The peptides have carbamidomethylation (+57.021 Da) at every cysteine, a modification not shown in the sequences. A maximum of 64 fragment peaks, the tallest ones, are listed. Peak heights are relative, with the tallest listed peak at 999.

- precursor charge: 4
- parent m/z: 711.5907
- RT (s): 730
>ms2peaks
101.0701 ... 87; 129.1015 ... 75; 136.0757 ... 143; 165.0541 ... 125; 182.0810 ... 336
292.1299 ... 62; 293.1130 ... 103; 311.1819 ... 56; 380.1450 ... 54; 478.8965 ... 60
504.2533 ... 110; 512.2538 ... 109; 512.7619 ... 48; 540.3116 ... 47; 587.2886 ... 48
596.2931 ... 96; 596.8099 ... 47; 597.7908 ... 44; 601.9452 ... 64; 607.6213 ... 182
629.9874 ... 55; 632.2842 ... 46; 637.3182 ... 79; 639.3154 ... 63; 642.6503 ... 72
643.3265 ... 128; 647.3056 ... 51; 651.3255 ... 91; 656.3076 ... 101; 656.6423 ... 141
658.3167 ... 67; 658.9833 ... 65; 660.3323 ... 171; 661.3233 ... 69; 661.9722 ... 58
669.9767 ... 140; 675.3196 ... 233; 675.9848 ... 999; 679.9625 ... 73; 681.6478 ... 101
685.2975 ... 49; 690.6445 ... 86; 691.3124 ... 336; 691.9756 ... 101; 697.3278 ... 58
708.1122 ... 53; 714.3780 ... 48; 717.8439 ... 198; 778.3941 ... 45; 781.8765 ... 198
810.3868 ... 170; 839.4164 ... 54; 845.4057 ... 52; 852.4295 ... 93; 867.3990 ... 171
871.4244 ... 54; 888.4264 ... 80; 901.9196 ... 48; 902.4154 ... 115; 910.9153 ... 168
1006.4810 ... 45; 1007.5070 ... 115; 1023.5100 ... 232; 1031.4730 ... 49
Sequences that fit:
1. GGKAHRGTQNPSQDQGNSPSGKGISSQY - 90%
Calculated mass: 2842.3343 Da
Matched intensity: 45%
Bond coverage: 12 of 27
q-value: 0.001
Precursor neutral mass: 2842.334 Da
Assignments:
| m/z | ion |
|---|---|
| 182.0810 | y1+ |
| 839.4164 | y8+ |
| 1023.5100 | y10+ |
| 512.2538 | y10++ |
| 1007.5070 | b10+ |
| 504.2533 | b10++ |
| 596.2931 | b12++ |
| 660.3323 | b13++ |
| 717.8439 | b14++ |
| 478.8965 | b14+++ |
| 781.8765 | b15++ |
| 810.3868 | b16++ |
| 867.3990 | b17++ |
| 910.9153 | b18++ |
| 607.6213 | b18+++ |
| 1031.4730 | b21++ |
| 845.4057 | b26+++ |
| 292.1299 | y2-H2O+ |
| 293.1130 | y2-NH3+ |
| 380.1450 | y3-NH3+ |
| 1006.4810 | y10-NH3+ |
| 587.2886 | b12-H2O++ |
| 651.3255 | b13-H2O++ |
| 901.9196 | b18-H2O++ |
| 902.4154 | b18-NH3++ |
| 540.3116 | int. PSGKGI |
| 101.0701 | imm(Q) |
| 136.0757 | imm(Y) |

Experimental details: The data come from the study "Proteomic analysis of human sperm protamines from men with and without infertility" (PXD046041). Organism: Homo sapiens. The sample: material: sperm; extract: acid-extracted protamines, gel bands of protamine 1 and 2. The protease used was chymotrypsin. Data were collected on Orbitrap Fusion Lumos.